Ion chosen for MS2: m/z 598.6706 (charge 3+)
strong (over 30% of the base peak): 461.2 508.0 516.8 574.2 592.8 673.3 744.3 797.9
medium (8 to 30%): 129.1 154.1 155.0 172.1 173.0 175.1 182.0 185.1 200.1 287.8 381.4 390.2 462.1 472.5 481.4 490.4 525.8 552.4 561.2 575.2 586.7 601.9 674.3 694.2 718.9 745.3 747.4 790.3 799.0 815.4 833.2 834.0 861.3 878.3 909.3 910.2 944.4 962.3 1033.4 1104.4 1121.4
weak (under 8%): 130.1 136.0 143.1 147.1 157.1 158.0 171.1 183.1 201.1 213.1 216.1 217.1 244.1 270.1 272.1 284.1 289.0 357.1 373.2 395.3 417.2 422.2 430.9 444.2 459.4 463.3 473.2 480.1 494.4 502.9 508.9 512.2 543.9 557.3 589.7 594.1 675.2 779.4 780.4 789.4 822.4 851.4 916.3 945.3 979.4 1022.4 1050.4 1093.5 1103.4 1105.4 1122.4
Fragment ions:
y1 175.1
y3 390.2
y4 461.2
y5 574.2
y5 2+ 287.8
y6 673.3
y7 744.3
y8 815.4
y9 916.3
y10 2+ 494.4
y11 2+ 543.9
y14 2+ 718.9
y15 2+ 747.4
y16 2+ 797.9
b2 200.1
b9 878.3
b10 979.4
b10 2+ 490.4
b11 1050.4
b11 2+ 525.8
b12 1121.4
b12 2+ 561.2
b2-H2O 182.0
b3-NH3 284.1
b8-NH3 790.3
b10-H2O 2+ 481.4
b11-H2O 2+ 516.8
b12-H2O 2+ 552.4
b13-H2O 2+ 601.9
a2 172.1
y4 13C 462.1
y5 13C 575.2
y6 13C 674.3
y7 13C 745.3
b12 13C 1122.4
Best match: QATGPRPVATAAVLATNR
Confidence: 0.99
Next best: none in contention
Mods: none
Calculated monoisotopic mass: 1792.9908 Da
Precursor mass error: -0.5 ppm
Backbone bonds with an ion: 13 of 17
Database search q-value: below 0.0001
Measured neutral mass: 1792.990 Da

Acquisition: Species in the dataset: Drosophila melanogaster and Homo sapiens. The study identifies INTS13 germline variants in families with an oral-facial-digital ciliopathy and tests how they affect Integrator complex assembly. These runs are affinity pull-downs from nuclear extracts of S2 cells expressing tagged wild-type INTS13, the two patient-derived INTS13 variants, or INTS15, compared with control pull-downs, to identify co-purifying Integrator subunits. Recorded for this sample: strain: S2. Proteins were cut into peptides with trypsin. For these measurements the instrument was Orbitrap Fusion. The fragment scans are low resolution (about ±0.5 m/z).